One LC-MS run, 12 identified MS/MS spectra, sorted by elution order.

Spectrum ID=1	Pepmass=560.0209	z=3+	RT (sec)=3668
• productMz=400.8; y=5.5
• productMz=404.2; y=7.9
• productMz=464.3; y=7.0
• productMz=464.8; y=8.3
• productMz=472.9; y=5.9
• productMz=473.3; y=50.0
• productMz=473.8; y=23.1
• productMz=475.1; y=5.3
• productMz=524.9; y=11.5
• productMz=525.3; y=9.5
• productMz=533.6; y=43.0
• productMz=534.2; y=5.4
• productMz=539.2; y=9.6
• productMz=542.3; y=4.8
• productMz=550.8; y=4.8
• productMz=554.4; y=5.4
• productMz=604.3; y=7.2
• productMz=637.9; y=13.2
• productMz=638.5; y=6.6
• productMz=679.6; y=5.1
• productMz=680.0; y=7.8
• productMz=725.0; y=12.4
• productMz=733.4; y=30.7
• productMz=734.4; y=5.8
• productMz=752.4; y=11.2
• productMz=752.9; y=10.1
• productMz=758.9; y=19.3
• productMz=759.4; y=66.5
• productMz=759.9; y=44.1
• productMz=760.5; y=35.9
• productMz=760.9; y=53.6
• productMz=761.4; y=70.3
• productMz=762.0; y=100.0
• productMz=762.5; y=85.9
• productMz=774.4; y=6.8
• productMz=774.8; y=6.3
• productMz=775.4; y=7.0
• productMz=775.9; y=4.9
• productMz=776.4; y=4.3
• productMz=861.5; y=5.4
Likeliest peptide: [+304.2071]-VSLEQPLK[+304.2071]R
Confidence in the match: 90%
Organism: Streptomyces formicae
Order taken from the database: S2-L3, P6-K8
Assigned peaks: 404.2: b1; 473.3: y5^2+; 604.3: b3; 637.9: y8^2+; 733.4: b4; 734.4: b4 isotope; 752.4: b8^2+; 861.5: b5

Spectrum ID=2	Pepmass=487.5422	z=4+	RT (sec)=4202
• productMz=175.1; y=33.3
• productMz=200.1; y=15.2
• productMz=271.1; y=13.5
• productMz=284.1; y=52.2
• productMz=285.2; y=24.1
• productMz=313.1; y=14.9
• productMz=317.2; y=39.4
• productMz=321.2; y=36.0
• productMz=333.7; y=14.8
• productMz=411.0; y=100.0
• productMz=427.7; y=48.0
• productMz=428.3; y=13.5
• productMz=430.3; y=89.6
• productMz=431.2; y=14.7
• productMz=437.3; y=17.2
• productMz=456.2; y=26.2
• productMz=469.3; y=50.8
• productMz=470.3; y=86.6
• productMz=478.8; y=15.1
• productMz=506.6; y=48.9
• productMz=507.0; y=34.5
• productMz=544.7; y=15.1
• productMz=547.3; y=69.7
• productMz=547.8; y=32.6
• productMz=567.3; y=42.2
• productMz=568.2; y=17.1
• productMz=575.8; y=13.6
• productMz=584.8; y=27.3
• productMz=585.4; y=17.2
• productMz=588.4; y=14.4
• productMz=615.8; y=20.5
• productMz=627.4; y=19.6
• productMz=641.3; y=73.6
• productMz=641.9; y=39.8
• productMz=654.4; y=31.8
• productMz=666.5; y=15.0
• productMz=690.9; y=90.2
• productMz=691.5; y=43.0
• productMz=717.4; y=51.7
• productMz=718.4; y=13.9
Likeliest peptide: [+304.2071]-VLAEHGVTGIVHLAAR
Confidence in the match: 99%
Organism: Streptomyces formicae
Order taken from the database: V1-A3, T8-G9
Assigned peaks: 175.1: y1; 284.1: y5^2+; 317.2: y3; 333.7: y6^2+; 411.0: y12^3+; 427.7: b5^2+; 430.3: y4; 431.2: y4 isotope; 456.2: b6^2+; 469.3: y9^2+; 506.6: b12^3+; 547.3: y11^2+; 567.3: y5; 568.2: y5 isotope; 575.8: b9-H2O^2+; 584.8: b9^2+; 588.4: b3; 615.8: y12^2+; 641.3: b10^2+; 666.5: y6; 690.9: b11^2+; 717.4: b4; 718.4: b4 isotope

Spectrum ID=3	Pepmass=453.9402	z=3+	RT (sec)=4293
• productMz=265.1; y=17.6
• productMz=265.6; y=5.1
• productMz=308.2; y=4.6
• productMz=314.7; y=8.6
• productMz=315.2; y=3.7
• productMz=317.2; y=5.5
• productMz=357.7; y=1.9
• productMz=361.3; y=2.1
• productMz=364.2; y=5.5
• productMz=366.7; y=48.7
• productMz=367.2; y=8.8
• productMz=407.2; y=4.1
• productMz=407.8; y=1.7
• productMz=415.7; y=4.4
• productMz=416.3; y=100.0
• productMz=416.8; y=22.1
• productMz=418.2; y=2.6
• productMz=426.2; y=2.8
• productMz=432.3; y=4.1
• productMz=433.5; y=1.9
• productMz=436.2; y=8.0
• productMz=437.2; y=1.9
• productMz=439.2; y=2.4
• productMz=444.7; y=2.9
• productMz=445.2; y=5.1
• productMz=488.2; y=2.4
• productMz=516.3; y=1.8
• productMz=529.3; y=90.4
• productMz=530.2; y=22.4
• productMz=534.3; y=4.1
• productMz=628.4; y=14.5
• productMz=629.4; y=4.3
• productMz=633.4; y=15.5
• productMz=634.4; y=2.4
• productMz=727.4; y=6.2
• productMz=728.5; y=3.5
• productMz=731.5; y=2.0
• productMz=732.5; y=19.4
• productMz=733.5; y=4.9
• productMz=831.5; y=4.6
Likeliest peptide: [+304.2071]-AGTVVVPAWR
Confidence in the match: 99%
Order taken from the database: A1-T3, W9-R10
Assigned peaks: 265.1: y4^2+; 314.7: y5^2+; 361.3: y2; 364.2: y6^2+; 366.7: b5^2+; 407.2: b6-H2O^2+; 416.3: b6^2+; 432.3: y3; 529.3: y4; 530.2: y4 isotope; 534.3: b3; 628.4: y5; 629.4: y5 isotope; 633.4: b4; 634.4: b4 isotope; 727.4: y6; 728.5: y6 isotope; 732.5: b5; 733.5: b5 isotope; 831.5: b6

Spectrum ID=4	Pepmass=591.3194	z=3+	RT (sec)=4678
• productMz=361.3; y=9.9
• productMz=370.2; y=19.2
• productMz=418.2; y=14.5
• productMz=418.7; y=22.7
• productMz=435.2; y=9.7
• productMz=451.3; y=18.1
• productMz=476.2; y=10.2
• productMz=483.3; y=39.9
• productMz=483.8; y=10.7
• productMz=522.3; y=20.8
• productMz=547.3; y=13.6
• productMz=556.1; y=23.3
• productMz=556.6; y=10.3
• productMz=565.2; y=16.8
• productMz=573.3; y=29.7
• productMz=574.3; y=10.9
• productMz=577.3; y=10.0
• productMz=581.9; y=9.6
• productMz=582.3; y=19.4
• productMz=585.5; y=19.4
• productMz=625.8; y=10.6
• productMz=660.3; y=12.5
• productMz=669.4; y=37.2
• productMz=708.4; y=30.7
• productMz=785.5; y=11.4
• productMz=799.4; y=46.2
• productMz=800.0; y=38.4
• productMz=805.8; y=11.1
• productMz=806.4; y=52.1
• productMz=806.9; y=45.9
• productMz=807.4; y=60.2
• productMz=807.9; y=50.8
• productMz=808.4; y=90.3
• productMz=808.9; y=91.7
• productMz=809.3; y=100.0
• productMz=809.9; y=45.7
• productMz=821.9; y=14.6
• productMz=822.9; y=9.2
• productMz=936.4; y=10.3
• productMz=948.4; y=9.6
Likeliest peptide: [+304.2071]-LFRDEVWSPYR
Confidence in the match: 99%
Organism: Streptomyces formicae
Order taken from the database: L1-F2, P9-Y10
Assigned peaks: 361.3: b3^2+; 418.2: b1 or y3-NH3; 418.7: b4^2+; 435.2: y3; 483.3: b5^2+; 522.3: y4; 547.3: b2-H2O; 565.2: b2; 585.5: prec-H2O^3+; 625.8: b7^2+; 669.4: b8^2+; 708.4: y5; 799.4: b10^2+; 807.4: y6; 936.4: y7

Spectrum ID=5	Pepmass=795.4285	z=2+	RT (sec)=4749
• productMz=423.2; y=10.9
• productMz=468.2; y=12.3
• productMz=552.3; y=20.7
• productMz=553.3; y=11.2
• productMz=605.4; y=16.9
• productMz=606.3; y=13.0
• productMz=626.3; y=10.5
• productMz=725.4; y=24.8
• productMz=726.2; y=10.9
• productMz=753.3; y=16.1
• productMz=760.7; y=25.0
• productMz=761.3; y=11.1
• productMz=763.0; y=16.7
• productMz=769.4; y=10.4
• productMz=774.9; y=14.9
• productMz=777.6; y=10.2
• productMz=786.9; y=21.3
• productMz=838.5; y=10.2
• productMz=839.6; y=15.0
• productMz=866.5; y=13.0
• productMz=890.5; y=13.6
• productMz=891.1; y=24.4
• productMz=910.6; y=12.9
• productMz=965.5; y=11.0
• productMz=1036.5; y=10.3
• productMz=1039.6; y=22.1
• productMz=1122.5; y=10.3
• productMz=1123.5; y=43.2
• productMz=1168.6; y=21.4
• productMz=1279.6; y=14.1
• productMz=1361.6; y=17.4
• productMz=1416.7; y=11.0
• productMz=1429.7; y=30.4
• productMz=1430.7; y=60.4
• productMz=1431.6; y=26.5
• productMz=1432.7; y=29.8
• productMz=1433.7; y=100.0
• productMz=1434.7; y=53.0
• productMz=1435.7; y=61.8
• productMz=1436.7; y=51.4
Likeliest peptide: [+304.2071]-YSAVLAEEFTR
Confidence in the match: 90%
Order taken from the database: S2-A3, A6-E7, F9-R11
Assigned peaks: 423.2: y3; 468.2: b1; 552.3: y4; 626.3: b3; 725.4: b4; 726.2: b4 isotope; 838.5: b5; 1122.5: y10

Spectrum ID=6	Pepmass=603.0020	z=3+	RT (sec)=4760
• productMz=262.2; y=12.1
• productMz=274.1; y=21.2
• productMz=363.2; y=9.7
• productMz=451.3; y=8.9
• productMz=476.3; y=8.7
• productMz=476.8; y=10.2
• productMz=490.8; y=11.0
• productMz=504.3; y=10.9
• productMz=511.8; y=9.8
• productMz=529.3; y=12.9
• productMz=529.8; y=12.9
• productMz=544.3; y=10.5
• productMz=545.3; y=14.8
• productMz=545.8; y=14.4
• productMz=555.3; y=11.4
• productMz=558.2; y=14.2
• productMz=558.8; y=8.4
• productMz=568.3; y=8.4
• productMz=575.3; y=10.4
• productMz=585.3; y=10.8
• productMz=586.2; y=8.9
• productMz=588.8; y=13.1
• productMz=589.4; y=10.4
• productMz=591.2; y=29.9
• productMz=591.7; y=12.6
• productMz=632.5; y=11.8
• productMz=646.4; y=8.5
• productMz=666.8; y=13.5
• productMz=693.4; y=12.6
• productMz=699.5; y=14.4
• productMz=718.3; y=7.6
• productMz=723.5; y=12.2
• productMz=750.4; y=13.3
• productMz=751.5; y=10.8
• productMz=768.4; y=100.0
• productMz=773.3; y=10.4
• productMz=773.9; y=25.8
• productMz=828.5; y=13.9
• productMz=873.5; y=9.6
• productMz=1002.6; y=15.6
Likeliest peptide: [+304.2071]-VM[+15.9949]AAGPLELELTSR
Confidence in the match: 90%
Organism: Streptomyces formicae
Order taken from the database: V1-A4, P6-E8, L9-E10, S13-R14
Assigned peaks: 262.2: y2; 363.2: y3; 476.3: y4; 529.8: y9^2+; 545.3: b8^2+; 558.2: y10^2+; 693.4: b4; 718.3: y6; 750.4: b5; 773.9: b12^2+

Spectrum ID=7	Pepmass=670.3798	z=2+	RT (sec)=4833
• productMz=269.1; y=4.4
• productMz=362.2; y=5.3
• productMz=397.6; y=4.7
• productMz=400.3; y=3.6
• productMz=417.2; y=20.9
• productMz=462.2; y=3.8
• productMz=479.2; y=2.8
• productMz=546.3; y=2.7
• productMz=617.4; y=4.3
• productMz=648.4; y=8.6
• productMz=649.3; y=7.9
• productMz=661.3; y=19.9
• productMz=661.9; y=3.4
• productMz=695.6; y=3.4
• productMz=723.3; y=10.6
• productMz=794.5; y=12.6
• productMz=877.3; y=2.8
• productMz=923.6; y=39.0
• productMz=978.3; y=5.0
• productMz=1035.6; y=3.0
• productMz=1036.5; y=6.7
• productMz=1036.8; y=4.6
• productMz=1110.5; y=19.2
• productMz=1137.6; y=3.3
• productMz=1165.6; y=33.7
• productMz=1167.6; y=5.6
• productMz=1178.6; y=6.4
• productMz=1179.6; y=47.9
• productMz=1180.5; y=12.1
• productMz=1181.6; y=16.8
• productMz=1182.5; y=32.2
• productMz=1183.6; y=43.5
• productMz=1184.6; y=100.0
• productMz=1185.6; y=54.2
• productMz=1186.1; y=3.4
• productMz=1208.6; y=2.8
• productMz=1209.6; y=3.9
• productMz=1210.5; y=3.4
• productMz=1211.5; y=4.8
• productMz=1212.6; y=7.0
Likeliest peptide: [+304.2071]-GTFLAELER
Confidence in the match: 99%
Organism: Streptomyces formicae
Order taken from the database: F3-L4
Assigned peaks: 362.2: b1; 400.3: y3-NH3; 417.2: y3; 546.3: y4; 617.4: y5; 661.3: prec-H2O^2+; 723.3: b4; 794.5: b5; 877.3: y7; 923.6: b6; 978.3: y8; 1036.5: b7; 1137.6: a8; 1165.6: b8

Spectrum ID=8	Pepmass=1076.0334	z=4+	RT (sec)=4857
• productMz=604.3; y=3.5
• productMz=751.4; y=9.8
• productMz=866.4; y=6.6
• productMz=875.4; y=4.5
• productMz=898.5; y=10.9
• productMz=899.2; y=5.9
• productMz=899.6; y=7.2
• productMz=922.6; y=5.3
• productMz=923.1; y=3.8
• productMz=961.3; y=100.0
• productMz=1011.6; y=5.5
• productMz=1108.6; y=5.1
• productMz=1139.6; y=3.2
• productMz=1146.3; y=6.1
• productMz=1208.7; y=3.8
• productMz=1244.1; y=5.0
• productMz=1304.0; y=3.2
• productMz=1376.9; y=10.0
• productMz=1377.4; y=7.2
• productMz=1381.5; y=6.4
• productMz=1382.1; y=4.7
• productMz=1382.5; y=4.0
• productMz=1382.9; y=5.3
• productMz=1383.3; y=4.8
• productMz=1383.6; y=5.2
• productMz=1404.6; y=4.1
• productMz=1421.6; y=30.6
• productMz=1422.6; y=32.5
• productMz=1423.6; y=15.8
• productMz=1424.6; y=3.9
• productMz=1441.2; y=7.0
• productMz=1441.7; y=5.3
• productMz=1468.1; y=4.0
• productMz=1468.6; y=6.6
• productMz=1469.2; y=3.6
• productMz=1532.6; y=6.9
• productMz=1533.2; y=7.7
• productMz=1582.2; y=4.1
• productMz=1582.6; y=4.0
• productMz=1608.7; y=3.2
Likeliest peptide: [+304.2071]-GGQGFFLQVEGASIDK[+304.2071]QDHAADPC[+57.0215]GQIGETAAFDR
Confidence in the match: 90%
Organism: Streptomyces formicae
Order taken from the database: G1-G4, V9-A21, P23-I27, G28-R35
Assigned peaks: 604.3: b4; 751.4: b5; 866.4: y8; 898.5: b6; 961.3: b22^3+; 1011.6: b7; 1139.6: b8; 1383.3: b21^2+; 1404.6: y13-NH3; 1421.6: y13; 1422.6: y13 isotope

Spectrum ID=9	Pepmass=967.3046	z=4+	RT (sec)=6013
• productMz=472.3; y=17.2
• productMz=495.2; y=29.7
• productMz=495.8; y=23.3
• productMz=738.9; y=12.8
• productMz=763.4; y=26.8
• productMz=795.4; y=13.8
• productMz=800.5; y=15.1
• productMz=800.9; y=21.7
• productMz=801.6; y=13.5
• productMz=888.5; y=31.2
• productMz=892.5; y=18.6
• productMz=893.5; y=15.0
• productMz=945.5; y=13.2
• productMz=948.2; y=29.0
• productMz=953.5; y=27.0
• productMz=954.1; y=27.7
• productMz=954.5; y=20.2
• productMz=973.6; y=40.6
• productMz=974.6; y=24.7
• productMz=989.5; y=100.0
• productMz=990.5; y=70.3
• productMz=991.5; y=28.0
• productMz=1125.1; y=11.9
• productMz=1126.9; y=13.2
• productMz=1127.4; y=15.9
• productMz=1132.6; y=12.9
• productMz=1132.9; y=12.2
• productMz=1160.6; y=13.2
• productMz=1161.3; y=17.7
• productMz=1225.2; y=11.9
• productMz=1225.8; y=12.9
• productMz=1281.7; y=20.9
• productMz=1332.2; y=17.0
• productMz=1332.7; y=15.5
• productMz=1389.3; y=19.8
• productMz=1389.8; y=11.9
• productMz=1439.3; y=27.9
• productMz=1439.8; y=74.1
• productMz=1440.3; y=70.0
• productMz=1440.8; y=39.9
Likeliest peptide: [+304.2071]-TTQQPLPPK[+304.2071]PPIDLLAELTNTPPPPETPVR
Confidence in the match: 90%
Organism: Streptomyces formicae
Order taken from the database: T1-Q4, P5-L6, P7-K9, P10-I12, D13-A16, P24-E26, T27-R30
Assigned peaks: 472.3: y4; 495.2: y9^2+; 763.4: b4; 795.4: y7; 800.5: b9^2+; 892.5: y8; 954.1: b12^2+; 973.6: b6; 974.6: b6 isotope; 989.5: y9; 990.5: y9 isotope; 1125.1: y21-H2O^2+ or b15^2+; 1160.6: b16^2+; 1225.2: b17^2+; 1281.7: b18^2+; 1332.2: b19^2+; 1389.3: b20^2+; 1389.8: y23-H2O^2+; 1439.8: b21^2+

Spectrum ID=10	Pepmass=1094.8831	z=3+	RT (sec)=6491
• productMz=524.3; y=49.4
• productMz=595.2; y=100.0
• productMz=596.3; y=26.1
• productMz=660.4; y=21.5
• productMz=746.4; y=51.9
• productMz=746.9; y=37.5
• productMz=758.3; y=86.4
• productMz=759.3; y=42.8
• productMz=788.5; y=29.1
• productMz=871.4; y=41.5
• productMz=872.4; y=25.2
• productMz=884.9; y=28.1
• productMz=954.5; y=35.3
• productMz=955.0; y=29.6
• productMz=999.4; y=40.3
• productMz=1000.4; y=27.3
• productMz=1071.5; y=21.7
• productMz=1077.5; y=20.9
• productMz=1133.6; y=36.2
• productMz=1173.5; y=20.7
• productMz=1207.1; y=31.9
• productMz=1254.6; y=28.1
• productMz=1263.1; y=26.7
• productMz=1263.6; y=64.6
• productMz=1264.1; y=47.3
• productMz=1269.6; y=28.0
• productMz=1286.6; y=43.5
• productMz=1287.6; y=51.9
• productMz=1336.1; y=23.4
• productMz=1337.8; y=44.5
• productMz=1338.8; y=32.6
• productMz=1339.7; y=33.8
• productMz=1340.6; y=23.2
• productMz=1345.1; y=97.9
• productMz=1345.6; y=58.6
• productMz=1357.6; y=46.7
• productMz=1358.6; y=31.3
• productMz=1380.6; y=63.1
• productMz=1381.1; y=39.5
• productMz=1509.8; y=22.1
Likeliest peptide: [+304.2071]-LVDGVFSTTLTAEESAANTAELYASFDR
Confidence in the match: 90%
Organism: Streptomyces formicae
Order taken from the database: L1-V5, F6-L10, T11-A12, S15-A16, N18-T19, S25-R28
Assigned peaks: 524.3: y4; 595.2: y5; 596.3: y5 isotope; 758.3: y6; 759.3: y6 isotope; 788.5: b5; 871.4: y7; 872.4: y7 isotope; 884.9: b14^2+; 954.5: b16-H2O^2+; 999.4: b17^2+; 1000.4: y8; 1071.5: y9; 1263.6: b22^2+; 1269.6: y11-NH3; 1286.6: y11; 1337.8: b10; 1338.8: b10 isotope; 1345.1: b23^2+; 1357.6: y12; 1358.6: y12 isotope; 1380.6: b24^2+; 1509.8: b12

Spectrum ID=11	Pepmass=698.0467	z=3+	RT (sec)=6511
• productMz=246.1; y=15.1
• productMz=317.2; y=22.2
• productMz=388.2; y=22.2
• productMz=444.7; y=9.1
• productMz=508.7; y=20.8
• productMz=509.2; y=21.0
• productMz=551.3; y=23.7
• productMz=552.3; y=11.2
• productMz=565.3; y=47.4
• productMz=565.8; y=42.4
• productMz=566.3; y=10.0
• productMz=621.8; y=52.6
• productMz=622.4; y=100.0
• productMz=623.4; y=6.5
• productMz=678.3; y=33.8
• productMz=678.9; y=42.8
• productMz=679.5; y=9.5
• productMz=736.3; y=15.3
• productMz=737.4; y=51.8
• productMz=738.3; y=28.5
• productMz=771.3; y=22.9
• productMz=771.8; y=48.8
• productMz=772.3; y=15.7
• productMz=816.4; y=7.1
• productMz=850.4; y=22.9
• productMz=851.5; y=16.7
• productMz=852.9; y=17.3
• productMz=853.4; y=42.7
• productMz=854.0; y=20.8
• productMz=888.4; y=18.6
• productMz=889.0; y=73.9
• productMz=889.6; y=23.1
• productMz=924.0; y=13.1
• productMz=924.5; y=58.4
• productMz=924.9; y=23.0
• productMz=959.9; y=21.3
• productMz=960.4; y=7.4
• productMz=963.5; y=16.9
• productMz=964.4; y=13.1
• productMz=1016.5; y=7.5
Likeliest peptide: [+304.2071]-EPDAVAEIILDAYAAAR
Confidence in the match: 99%
Organism: Streptomyces formicae
Order taken from the database: E1-V5, A6-E7
Assigned peaks: 246.1: y2; 317.2: y3; 388.2: y4; 508.7: b7^2+; 551.3: y5; 552.3: y5 isotope; 565.3: b8^2+; 621.8: b9^2+; 622.4: y6; 623.4: y6 isotope; 678.3: b10^2+; 736.3: b11^2+; 737.4: y7; 738.3: y7 isotope; 771.8: b12^2+; 816.4: b5; 850.4: y8; 853.4: b13^2+; 889.0: b14^2+; 924.5: b15^2+; 959.9: b16^2+; 963.5: y9; 964.4: y9 isotope; 1016.5: b7

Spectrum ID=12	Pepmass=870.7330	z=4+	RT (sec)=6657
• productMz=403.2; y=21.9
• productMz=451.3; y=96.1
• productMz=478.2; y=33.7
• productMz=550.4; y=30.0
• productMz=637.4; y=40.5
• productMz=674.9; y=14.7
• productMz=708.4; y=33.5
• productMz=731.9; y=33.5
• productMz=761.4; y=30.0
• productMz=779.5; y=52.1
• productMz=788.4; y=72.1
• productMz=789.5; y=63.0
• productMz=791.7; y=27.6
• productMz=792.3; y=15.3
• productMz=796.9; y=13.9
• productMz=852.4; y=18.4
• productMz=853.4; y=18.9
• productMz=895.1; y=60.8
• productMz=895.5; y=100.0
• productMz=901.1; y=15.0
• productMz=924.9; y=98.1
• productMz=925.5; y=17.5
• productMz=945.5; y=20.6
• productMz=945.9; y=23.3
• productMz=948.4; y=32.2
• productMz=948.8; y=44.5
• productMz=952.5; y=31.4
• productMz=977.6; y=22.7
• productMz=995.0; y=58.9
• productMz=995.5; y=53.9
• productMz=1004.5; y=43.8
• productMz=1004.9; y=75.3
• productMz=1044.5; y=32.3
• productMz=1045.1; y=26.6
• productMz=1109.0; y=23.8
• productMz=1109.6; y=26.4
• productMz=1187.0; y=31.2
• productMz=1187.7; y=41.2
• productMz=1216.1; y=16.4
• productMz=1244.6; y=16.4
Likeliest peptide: [+304.2071]-SIDRIEQATEEELAVVEGVGGTIAASVK[+304.2071]
Confidence in the match: 99%
Organism: Streptomyces formicae
Order taken from the database: S1-E11, L13-A14, G18-V19, T22-I23
Assigned peaks: 451.3: y1; 550.4: y2; 637.4: y3; 708.4: y4; 779.5: y5; 853.4: b12^2+; 945.9: b14^2+; 952.5: y17^2+; 995.0: b15^2+; 1044.5: b16^2+; 1109.6: b17^2+; 1187.0: b19^2+; 1216.1: b20^2+; 1244.6: b21^2+

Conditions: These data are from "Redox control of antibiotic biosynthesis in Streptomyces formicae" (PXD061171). Source species: Streptomyces formicae. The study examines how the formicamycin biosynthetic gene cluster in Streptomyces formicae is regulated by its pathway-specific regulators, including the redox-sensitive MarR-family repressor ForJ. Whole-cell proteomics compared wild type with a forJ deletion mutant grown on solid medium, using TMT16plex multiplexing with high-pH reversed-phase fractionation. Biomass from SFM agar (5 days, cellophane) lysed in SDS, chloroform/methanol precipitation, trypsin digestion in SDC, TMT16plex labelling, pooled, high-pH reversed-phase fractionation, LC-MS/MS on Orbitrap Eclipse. Proteins were cut into peptides with trypsin. Tandem mass spectra were obtained on Orbitrap Eclipse by means of CID fragmentation. Low-resolution MS/MS; allow 0.5 m/z on fragment masses.